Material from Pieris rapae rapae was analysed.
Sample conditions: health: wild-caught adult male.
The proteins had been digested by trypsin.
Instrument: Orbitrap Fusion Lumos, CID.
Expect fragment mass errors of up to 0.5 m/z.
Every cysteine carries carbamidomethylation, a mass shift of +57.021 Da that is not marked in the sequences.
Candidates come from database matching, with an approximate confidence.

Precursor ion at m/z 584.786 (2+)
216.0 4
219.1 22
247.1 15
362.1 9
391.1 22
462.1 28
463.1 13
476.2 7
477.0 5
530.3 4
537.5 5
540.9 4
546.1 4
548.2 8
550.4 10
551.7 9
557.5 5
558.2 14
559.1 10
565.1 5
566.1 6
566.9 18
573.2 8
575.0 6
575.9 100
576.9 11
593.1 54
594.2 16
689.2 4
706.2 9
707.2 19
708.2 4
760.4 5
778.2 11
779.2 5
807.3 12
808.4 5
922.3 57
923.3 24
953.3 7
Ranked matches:
1. FVDTLMASER | very strong, 99%
Formula: C50H81N13O17S
Explained intensity: 77%
Backbone bonds with an ion: 6 of 9
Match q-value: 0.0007
Measured neutral mass: 1167.557 Da
Ion assignments: p-H2O++ = 575.9; y(8) = 922.3; y(5) = 593.1; y(4) = 462.1; y(8) M+1 = 923.3; a(2) = 219.1; y(3) = 391.1; b(6) = 707.2; y(5) M+1 = 594.2; b(2) = 247.1; b(5)-H2O = 558.2; b(4) = 463.1; y(7) = 807.3; b(7) = 778.2; y(6) = 706.2; b(3) = 362.1; a(5) = 548.2; b(7) M+1 = 779.2; y(7) M+1 = 808.4; b(7)-H2O = 760.4; b(6) M+1 = 708.2